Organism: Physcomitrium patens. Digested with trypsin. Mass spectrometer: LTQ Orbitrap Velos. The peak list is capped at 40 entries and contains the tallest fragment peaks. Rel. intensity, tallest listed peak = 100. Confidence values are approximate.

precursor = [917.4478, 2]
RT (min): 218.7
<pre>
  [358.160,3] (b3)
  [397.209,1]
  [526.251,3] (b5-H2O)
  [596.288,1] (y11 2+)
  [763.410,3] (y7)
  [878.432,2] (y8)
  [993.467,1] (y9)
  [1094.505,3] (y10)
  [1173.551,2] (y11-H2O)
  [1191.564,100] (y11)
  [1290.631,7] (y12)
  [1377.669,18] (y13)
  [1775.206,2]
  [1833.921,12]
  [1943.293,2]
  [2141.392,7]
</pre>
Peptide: LDEVSVPTDDAAFVEAR [confident, 99%]
Matched intensity: 86%
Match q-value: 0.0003
Taxon: Physcomitrium patens